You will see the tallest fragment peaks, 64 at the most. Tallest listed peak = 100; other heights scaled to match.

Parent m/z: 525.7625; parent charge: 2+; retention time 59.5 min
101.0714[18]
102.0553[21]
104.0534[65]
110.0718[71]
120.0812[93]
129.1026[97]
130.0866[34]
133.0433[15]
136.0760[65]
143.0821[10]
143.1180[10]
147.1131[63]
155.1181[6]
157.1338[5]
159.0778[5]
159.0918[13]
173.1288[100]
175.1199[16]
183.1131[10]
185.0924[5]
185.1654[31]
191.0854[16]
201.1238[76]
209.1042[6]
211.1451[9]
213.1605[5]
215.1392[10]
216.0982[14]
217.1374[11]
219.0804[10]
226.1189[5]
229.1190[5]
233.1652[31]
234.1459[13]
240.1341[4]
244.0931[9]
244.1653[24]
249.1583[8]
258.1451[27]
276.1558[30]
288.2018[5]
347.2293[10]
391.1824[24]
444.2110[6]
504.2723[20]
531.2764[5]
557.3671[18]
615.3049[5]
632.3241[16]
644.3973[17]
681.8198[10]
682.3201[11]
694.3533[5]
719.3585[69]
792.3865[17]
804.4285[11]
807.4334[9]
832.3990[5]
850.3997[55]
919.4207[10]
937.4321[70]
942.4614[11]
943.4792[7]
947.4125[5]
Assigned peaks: 147.1131 y1; 276.1558 y2; 391.1824 y3; 504.2723 y4; 632.3241 y5; 719.3585 y6; 850.3997 y7; 937.4321 y8; 201.1238 b2; 129.1026 y1-H2O; 130.0866 y1-NH3; 258.1451 y2-H2O; 615.3049 y5-NH3; 919.4207 y8-H2O; 183.1131 b2-H2O; 173.1288 a2; 191.0854 SM-CO internal; 216.0982 SQ internal; 219.0804 SM internal; 229.1190 LN(+0.98) internal; 444.2110 SQLN(+0.98) internal; 101.0714 imm(Q); 102.0553 imm(E); 104.0534 imm(M)
Peptide call: LSMSQLN(+0.98)EK 99%
Mods: deamidation on N7
Monoisotopic mass: 1049.5063 Da
Precursor mass error: +3.9 ppm
Matched intensity: 58%
Backbone bonds with an ion: 8 of 8
Protein: ATP-dependent RNA helicase A (DHX9, Q08211)

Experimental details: Biological source: Homo sapiens. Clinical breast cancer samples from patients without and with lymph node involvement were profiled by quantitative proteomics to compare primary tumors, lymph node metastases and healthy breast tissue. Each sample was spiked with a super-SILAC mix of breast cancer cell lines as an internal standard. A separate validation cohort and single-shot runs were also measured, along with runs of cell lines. Sample conditions: strain: MCF7; material: cell line. Proteolytic enzyme: trypsin. Ions fragmented via HCD.